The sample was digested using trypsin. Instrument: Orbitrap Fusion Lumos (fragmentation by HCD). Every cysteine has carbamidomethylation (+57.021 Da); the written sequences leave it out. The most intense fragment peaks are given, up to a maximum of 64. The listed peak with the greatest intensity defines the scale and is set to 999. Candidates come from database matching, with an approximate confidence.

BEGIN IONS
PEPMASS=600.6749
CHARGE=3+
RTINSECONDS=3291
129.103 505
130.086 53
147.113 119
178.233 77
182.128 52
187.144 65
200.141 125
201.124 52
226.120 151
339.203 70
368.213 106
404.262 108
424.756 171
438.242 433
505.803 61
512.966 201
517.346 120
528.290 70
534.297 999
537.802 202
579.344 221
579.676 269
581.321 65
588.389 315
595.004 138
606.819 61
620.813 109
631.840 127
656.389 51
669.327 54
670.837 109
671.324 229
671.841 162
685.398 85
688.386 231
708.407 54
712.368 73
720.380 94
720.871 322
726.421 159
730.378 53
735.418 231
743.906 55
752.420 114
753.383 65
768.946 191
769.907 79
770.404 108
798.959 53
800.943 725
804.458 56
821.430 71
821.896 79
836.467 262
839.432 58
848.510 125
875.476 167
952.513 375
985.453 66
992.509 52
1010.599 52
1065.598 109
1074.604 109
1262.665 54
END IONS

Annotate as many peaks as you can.
129.103 is y(1)-H2O, 130.086 is y(1)-NH3, 147.113 is y(1), 182.128 is b(2)-H2O, 200.141 is b(2), 226.120 is int. PQ, 339.203 is int. PQL, 368.213 is y(6)++, 404.262 is y(3), 424.756 is y(7)++, 505.803 is y(9)-CH4SO++, 517.346 is y(4), 534.297 is y(14)+++, 537.802 is y(9)++, 579.344 is precursor-CH4SO+++, 579.676 is precursor-CH4SO+++ isotope, 581.321 is y(10)++, 588.389 is y(5), 595.004 is precursor-NH3+++, 606.819 is b(11)++, 631.840 is y(11)++, 656.389 is y(12)-CH4SO++, 688.386 is y(12)++, 708.407 is b(7)-H2O, 726.421 is b(7), 735.418 is y(6), 743.906 is y(13)-NH3++, 752.420 is y(13)++, 768.946 is y(14)-CH4SO++, 800.943 is y(14)++, 804.458 is y(15)-CH4SO++, 836.467 is y(15)++, 848.510 is y(7), 952.513 is b(9), 1010.599 is y(9)-CH4SO, 1065.598 is b(10), 1074.604 is y(9), 1262.665 is y(11)

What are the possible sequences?
KAPQLTSPELM(ox)ALTRK
Match confidence: 99%
Also possible: n/a